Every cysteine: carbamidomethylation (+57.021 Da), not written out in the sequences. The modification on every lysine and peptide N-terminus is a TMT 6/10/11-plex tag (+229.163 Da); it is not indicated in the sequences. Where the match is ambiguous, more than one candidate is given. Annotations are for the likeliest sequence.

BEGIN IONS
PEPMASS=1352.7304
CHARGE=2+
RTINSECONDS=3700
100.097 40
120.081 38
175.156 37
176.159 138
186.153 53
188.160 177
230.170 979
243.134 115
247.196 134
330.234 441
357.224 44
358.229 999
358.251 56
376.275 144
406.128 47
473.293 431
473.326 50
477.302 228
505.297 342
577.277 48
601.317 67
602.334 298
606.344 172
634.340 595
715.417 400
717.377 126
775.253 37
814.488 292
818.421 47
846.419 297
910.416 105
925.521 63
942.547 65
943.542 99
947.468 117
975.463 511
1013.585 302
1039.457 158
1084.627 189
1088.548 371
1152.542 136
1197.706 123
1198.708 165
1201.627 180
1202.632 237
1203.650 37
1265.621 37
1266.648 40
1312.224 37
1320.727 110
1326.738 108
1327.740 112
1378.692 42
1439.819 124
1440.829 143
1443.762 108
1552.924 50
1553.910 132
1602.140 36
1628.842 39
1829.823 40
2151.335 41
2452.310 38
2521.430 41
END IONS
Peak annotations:
y1: 376.28
y2: 473.29
y3: 602.33
y4: 715.42
y5: 814.49
y6: 942.55
y7: 1013.59
y8: 1084.63
y9: 1197.71
y10: 1326.74
y11: 1439.82
y12: 1552.92
b1: 358.23
b2: 505.30
b3: 634.34
b5: 910.42
b6: 1039.46
b7: 1152.54
b8: 1265.62
y6-NH3: 925.52
b4-CH4SO: 717.38
b5-CH4SO: 846.42
b6-CH4SO: 975.46
b7-CH4SO: 1088.55
b8-CH4SO: 1201.63
b10-CH4SO: 1443.76
a1: 330.23
a2: 477.30
a3: 606.34
parent-CH4SO++: 1320.73
EL internal: 243.13
EM(+15.99)E internal: 406.13
imm. F: 120.08
tag ion: 230.17
y9 M+1: 1198.71
b8-CH4SO M+1: 1202.63
y10 M+1: 1327.74
y11 M+1: 1440.83
Assignment: QFEM(+15.99)EELILELAAQVLED(-18.01)K 0.90
Mods: oxidation on M4 and dehydration on D18
Formula: C116[13C]8H200N24[15N]2O38S
Calculated mass: 2703.4447 Da
Error: +0.6 ppm
Cleavages seen: 17 of 18
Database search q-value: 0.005
From protein: Calsequestrin-1 (Casq1, O09165)
Location: 84-102
Measured neutral mass: 2703.446 Da

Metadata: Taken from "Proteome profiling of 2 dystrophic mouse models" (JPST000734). This sample is of Mus musculus origin. The sample: strain: C57BL/6 background; material: tibialis anterior muscle; health: mixed: healthy and Duchenne muscular dystrophy models; time: 16 weeks of age; multiplexed genotypes: wild type, mdx, mdx52 (3 mice each); fraction: IEF fraction 14. Proteolytic enzyme: trypsin. Acquisition details: instrument Q Exactive, fragmentation HCD.